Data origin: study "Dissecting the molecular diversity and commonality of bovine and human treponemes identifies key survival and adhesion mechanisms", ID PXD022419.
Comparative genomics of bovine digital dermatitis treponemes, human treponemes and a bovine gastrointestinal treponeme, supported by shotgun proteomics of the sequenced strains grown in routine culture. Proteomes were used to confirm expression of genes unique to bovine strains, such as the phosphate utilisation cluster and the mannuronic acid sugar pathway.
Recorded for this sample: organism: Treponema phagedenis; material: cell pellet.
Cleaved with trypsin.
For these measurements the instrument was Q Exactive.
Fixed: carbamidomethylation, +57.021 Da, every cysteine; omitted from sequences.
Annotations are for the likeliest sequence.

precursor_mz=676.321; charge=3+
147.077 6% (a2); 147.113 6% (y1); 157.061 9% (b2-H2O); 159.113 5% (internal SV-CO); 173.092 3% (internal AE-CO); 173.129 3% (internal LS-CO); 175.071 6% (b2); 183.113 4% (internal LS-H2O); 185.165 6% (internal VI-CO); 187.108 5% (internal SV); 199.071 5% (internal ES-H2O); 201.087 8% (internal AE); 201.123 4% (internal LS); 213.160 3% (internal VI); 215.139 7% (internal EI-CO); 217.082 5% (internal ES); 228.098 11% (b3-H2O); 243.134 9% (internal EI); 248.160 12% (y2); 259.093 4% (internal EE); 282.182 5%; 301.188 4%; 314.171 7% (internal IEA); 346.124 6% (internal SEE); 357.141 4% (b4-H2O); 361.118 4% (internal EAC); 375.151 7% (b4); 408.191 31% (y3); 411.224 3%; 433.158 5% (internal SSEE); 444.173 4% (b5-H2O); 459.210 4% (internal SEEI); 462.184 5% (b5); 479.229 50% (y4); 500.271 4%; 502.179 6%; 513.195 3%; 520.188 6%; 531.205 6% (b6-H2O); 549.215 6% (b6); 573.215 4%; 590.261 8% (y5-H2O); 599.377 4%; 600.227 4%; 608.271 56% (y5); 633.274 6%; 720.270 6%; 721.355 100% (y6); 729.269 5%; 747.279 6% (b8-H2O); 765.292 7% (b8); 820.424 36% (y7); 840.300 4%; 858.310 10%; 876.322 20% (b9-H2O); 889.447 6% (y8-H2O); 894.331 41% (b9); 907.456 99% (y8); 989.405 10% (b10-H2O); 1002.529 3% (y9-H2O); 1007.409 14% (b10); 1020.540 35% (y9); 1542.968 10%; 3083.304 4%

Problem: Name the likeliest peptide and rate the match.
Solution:
#1 SSAESSSEEILSVIEACTK, probability 99%

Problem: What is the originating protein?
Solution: Cytosol non-specific dipeptidase (FUT82_00095, A0AAE6IR28, Treponema phagedenis), residues 362 to 380 (not unique: other genes encoding it, 1).

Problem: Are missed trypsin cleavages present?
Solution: Count: 0.

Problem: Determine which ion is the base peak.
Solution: m/z 721.355 is labelled y6, which refers to the last 6 residues (IEACTK), charge 1+.

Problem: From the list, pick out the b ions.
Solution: b2, b4, b5, b6, b8, b9 and b10.